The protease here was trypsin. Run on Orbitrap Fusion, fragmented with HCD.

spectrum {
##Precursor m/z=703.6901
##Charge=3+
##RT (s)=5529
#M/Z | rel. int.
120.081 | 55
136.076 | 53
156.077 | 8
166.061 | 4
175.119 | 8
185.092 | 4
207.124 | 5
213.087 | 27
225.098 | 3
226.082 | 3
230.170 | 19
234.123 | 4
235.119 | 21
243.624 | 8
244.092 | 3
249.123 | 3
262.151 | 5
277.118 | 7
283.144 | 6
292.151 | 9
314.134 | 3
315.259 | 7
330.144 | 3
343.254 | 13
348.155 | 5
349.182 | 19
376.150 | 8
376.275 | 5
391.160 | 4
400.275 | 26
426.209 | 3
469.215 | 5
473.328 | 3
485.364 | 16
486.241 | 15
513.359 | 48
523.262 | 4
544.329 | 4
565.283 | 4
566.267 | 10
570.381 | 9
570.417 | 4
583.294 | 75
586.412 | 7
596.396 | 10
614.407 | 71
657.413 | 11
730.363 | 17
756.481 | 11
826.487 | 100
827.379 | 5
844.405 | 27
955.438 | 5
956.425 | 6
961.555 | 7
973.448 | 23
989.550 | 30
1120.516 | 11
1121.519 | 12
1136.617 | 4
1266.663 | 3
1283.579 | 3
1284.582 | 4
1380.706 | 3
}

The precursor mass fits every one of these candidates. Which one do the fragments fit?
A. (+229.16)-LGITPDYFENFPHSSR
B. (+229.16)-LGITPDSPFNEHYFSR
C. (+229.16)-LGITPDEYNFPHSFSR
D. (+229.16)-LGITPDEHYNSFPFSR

Candidate A.

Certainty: almost certain
Fragment ions: 120.081 (Imm-F) | 136.076 (Imm-Y) | 175.119 (y1) | 185.092 (int. PD-CO) | 207.124 (int. PH-CO) | 213.087 (int. PD) | 225.098 (int. HS) | 226.082 (int. EN-H2O) | 230.170 (whole tag) | 235.119 (int. PH) | 243.624 (y4++) | 244.092 (int. EN) | 249.123 (int. FE-CO) | 262.151 (y2) | 277.118 (int. FE) | 283.144 (y5-H2O++) | 292.151 (y5++) | 314.134 (int. TPD) | 315.259 (a1) | 343.254 (b1) | 349.182 (y3) | 376.150 (int. PDY) | 391.160 (int. FEN) | 400.275 (b2) | 469.215 (y4-NH3) | 485.364 (a3) | 486.241 (y4) | 513.359 (b3) | 565.283 (y5-H2O) | 566.267 (y5-NH3) | 583.294 (y5) | 586.412 (a4) | 596.396 (b4-H2O) | 614.407 (b4) | 730.363 (y6) | 826.487 (b6) | 827.379 (y7-NH3) | 844.405 (y7) | 955.438 (y8-H2O) | 956.425 (y8-NH3) | 961.555 (a7) | 973.448 (y8) | 989.550 (b7) | 1120.516 (y9) | 1121.519 (y9 isotope) | 1136.617 (b8) | 1283.579 (y10) | 1284.582 (y10 isotope)